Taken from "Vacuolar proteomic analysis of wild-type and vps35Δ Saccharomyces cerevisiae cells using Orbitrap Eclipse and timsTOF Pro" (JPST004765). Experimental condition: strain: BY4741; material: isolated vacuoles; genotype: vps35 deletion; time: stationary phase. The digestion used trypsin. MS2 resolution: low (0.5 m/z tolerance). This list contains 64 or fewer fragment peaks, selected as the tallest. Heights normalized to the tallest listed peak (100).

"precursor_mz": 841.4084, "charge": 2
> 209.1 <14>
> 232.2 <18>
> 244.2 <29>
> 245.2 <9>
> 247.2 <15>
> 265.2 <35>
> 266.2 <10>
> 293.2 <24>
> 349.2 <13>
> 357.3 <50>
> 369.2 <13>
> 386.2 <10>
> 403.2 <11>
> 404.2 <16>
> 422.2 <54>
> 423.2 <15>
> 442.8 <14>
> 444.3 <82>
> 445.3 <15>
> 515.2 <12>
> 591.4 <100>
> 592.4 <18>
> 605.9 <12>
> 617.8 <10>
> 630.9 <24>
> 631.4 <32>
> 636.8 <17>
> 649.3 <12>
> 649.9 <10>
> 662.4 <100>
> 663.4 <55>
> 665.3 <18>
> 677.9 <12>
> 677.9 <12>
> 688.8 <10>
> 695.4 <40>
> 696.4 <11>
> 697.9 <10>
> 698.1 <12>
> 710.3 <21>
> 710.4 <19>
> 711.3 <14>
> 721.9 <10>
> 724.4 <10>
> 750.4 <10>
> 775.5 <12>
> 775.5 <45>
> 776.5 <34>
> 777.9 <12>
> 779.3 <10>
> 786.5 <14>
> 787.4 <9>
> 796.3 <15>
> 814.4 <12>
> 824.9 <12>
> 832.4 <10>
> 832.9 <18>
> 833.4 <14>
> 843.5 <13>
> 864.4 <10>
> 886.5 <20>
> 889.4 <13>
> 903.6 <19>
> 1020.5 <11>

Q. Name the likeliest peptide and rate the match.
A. EYEQDNQLAFSLPK (confidence 0.99)

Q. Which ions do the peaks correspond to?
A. y2 = 244.2 | a2 = 265.2 | b2 = 293.2 | y3 = 357.3 | b3-H2O = 404.2 | b3 = 422.2 | b3 isotope = 423.2 | y4 = 444.3 | y4 isotope = 445.3 | y5 = 591.4 | y5 isotope = 592.4 | y11^2 = 630.9 | y6 = 662.4 | y6 isotope = 663.4 | b5 = 665.3 | y12^2 = 695.4 | y7 = 775.5 | b6 = 779.3 | parent-H2O^2 = 832.4 | y8-NH3 = 886.5 | b7-H2O = 889.4 | y8 = 903.6 | b8 = 1020.5